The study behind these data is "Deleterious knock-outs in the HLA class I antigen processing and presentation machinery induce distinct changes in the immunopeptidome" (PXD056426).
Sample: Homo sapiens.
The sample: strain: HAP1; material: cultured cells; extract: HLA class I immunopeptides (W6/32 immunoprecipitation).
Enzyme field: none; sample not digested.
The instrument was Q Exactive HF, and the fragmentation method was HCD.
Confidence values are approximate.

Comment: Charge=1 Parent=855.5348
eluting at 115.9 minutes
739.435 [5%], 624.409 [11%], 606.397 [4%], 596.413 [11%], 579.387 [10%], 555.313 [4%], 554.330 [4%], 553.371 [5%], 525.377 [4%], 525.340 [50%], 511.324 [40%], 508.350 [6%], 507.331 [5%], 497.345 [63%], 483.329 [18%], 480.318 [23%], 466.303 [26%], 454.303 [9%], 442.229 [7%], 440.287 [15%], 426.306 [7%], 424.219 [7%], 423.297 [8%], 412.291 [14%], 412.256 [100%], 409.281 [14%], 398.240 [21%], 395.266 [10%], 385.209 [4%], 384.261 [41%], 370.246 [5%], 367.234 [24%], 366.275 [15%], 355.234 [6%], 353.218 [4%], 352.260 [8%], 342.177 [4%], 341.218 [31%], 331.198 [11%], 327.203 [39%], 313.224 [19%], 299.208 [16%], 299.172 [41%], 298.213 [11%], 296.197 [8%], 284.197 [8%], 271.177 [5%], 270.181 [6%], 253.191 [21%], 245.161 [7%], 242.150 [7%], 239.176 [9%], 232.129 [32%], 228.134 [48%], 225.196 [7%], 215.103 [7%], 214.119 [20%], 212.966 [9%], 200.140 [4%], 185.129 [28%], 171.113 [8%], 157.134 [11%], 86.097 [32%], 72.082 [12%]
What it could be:
* VAGAVILGGV	45%
* ALLGGLVNV	35%
* AVGLAVLNV	10%
Observed mass: 854.528 Da
Peak identities under the best match:
72.082  Imm-V
86.097  Imm-L/I
171.113  b2
200.140  a3
214.119  y3-H2O
228.134  b3
232.129  y3
271.177  a4
284.197  internal AVI
299.172  b4
327.203  y4-H2O
341.218  internal GAVI
370.246  a5
398.240  b5
483.329  a6
511.324  b6
596.413  a7
606.397  b7-H2O
624.409  b7